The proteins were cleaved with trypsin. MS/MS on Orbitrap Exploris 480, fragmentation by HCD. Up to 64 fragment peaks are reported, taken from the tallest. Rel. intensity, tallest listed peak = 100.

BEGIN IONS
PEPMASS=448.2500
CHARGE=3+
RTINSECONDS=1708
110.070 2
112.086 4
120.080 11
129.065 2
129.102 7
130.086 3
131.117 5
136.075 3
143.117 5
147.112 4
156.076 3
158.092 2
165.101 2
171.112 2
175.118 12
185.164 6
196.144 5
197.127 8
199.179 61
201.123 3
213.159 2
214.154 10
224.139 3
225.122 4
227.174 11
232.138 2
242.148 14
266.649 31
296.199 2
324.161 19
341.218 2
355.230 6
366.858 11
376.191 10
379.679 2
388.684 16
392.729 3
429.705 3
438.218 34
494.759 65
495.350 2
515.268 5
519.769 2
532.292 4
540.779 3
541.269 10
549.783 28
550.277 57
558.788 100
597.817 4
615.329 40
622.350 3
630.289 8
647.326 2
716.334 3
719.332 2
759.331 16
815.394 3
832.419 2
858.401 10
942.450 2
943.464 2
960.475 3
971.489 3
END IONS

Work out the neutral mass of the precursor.
1341.728 Da, from (m/z − 1.00728) × 3.

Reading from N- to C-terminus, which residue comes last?
Arginine (R).

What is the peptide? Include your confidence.
LLQLVEDRGSGR (very strong)

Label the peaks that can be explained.
immonium R-17	112.086
y1-17	158.092
y1	175.118
internal LV-28	185.164
a2	199.179
internal LV	213.159
internal LQ-28	214.154
b2	227.174
y2	232.138
internal LQ	242.148
y5(2+)	266.649
y6(2+)	324.161
internal QLV	341.218
b3	355.230
y4	376.191
y7-18(2+)	379.679
y7(2+)	388.684
y8-17(2+)	429.705
y8(2+)	438.218
y9(2+)	494.759
y5-17	515.268
y5	532.292
y10-18(2+)	549.783
y10-17(2+)	550.277
y10(2+)	558.788
y11(2+)	615.329
y6-17	630.289
y7-17	759.331
y8-17	858.401
y9-17	971.489